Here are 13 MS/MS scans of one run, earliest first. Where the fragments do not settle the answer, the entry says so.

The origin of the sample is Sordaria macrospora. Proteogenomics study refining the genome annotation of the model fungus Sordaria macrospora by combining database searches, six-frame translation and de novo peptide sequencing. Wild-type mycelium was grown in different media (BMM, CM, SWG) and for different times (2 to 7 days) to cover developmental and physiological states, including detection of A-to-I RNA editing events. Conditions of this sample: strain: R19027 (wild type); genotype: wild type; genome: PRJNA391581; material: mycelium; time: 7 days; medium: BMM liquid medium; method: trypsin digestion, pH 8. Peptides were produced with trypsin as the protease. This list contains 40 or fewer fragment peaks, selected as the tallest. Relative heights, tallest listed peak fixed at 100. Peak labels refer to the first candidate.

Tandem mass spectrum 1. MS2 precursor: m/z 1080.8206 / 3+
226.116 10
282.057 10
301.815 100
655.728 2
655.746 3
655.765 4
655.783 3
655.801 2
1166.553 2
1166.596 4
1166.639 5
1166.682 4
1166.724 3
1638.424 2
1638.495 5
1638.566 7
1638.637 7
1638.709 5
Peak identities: no assignments
Peptide: unidentified
Measured neutral mass: 3239.440 Da

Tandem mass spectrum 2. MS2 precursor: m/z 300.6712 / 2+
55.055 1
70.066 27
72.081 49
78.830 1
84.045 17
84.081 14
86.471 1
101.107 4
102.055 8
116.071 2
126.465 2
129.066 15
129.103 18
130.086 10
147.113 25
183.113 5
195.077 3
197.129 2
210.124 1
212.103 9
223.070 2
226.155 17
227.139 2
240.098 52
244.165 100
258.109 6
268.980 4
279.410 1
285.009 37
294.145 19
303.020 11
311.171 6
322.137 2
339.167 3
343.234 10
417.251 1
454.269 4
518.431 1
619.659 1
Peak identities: no assignments
Peptide: unidentified
Measured neutral mass: 599.328 Da

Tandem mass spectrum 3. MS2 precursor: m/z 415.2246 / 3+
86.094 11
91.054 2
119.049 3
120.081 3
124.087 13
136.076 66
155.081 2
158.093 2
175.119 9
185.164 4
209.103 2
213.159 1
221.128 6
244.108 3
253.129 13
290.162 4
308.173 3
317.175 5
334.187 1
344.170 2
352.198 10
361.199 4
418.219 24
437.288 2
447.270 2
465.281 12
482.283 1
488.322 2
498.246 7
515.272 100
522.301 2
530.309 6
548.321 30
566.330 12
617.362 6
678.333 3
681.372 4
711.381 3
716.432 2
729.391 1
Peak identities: no assignments
Peptide: no confident match
Measured neutral mass: 1242.652 Da

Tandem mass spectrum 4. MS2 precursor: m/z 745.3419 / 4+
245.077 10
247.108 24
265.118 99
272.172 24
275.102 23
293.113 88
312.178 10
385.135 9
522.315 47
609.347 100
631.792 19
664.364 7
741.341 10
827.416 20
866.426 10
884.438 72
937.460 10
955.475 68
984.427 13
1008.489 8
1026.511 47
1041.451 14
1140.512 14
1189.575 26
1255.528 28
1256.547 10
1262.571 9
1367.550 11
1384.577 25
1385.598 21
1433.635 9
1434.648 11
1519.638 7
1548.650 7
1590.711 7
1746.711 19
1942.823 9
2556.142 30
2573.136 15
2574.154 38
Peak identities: no assignments
Peptide: not identified
Measured neutral mass: 2977.338 Da

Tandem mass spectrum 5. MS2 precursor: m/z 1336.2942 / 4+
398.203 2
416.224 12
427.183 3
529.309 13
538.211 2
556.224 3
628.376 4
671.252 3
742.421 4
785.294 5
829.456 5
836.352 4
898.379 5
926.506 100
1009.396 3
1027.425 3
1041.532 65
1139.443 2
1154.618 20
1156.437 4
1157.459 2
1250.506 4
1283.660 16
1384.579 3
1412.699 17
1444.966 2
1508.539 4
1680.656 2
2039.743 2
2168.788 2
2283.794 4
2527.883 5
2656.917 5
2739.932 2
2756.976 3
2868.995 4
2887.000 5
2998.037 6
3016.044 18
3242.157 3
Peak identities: no assignments
Peptide: no confident match
Measured neutral mass: 5341.148 Da

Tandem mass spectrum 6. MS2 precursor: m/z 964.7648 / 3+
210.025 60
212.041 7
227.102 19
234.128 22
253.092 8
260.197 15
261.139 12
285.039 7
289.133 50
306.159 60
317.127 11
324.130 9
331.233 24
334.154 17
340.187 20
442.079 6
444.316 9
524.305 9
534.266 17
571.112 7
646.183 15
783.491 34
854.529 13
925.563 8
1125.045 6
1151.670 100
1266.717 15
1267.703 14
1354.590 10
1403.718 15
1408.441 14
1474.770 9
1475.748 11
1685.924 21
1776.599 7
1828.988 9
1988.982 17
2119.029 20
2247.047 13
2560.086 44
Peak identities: no assignments
Peptide: no confident match
Measured neutral mass: 2891.273 Da

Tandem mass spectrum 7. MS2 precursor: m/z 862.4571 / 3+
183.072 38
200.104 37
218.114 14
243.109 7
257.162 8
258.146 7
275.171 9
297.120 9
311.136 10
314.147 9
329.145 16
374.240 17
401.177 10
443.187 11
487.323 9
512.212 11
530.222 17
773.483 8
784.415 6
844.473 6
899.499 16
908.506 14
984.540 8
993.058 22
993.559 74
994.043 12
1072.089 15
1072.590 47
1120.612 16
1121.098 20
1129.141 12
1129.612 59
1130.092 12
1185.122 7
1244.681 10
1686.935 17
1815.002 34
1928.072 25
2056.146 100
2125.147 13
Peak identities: no assignments
Peptide: unknown
Measured neutral mass: 2584.349 Da

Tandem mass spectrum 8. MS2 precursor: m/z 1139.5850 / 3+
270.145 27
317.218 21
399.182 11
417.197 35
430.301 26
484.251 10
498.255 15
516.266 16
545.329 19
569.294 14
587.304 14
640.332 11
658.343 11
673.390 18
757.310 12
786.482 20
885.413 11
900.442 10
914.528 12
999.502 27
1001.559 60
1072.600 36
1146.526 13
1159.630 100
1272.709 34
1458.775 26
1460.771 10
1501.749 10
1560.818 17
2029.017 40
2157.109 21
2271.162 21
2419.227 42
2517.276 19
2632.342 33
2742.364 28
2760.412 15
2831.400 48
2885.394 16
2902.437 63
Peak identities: no assignments
Peptide: unassigned
Measured neutral mass: 3415.733 Da

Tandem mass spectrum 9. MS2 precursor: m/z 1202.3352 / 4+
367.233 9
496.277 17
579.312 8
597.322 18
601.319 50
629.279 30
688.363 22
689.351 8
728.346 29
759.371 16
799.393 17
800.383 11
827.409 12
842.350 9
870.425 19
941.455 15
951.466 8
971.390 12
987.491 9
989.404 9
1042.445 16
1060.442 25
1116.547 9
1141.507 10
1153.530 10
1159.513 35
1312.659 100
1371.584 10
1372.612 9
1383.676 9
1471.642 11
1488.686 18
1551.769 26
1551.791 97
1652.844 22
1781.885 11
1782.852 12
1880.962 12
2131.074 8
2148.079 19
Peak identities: no assignments
Peptide: unidentified
Measured neutral mass: 4805.312 Da

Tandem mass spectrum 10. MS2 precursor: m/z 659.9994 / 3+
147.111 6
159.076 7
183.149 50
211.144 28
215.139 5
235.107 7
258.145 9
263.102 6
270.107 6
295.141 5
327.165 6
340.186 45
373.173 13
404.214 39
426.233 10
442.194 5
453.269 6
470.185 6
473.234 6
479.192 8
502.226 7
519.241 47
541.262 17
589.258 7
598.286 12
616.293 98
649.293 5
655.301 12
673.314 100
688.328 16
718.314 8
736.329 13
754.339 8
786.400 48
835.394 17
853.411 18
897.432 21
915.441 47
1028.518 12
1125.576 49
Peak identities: no assignments
Peptide: unidentified
Measured neutral mass: 1976.976 Da

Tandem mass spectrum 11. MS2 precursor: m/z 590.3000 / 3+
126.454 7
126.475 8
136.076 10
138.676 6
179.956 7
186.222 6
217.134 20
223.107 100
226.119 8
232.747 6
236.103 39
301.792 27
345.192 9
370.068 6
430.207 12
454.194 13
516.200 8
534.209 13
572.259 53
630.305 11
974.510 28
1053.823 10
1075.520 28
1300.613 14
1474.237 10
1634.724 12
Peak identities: no assignments
Peptide: no reliable match
Measured neutral mass: 1767.878 Da

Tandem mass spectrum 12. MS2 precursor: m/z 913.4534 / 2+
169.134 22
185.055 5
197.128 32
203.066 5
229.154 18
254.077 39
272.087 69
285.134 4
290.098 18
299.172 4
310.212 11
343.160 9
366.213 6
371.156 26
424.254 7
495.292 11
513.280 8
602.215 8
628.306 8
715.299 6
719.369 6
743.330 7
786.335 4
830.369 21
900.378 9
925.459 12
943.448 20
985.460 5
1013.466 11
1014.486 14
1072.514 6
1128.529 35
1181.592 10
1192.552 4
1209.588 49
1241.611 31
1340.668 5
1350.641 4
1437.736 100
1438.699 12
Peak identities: no assignments
Peptide: none found
Measured neutral mass: 1824.892 Da

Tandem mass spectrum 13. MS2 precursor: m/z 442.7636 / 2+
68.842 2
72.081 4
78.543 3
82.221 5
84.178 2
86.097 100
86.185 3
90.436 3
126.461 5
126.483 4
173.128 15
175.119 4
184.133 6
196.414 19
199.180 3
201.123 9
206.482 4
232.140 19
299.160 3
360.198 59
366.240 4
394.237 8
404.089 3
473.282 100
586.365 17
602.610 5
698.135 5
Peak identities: no assignments
Peptide: unknown
Measured neutral mass: 883.513 Da